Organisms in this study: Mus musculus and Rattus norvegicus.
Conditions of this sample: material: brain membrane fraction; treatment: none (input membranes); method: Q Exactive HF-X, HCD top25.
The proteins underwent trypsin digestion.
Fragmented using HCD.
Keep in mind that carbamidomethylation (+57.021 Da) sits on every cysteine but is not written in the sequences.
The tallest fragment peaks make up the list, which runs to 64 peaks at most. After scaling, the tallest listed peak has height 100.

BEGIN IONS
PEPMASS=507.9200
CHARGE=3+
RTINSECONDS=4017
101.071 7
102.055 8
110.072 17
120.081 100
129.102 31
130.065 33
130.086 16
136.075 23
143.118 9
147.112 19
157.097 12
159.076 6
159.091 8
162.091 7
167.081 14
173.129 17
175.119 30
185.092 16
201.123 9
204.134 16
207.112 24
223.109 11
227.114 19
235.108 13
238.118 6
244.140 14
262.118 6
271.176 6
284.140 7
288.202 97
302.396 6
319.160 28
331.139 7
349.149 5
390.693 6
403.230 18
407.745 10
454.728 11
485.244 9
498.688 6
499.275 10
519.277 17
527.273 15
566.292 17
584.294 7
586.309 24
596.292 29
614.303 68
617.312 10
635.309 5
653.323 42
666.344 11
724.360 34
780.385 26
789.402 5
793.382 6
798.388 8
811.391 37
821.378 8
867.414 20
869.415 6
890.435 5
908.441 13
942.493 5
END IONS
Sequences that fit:
  SRPWSPSASYDLR | 99%
Mods: none; Theoretical neutral mass: 1520.7372 Da; Mass error: +0.6 ppm; Explained intensity: 56%; Backbone bonds with an ion: 10 of 12; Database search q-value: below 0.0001; Neutral mass: 1520.738 Da; Residues whose order the peaks leave open: S1-R2, P3-W4
Assignments:
ion	m/z
y2	288.202
b5	614.303
y5	653.323
y7	811.391
y6	724.360
y1	175.119
b5-H2O	596.292
b7-H2O	780.385
a5	586.309
immonium Y	136.075
b2-NH3	227.114
y3	403.230
y4	566.292
internal SP	185.092
b4	527.273
internal SP-H2O	167.081
b2	244.140
y8	908.441
internal SP-CO	157.097
y8^2	454.728
a4	499.275
b7	798.388
immonium W	159.091
internal PW	284.140
b8	869.415
b7-H2O^2	390.693
y7-H2O	793.382
internal SA	159.076
y2-NH3	271.176
y8-H2O	890.435
y5-H2O	635.309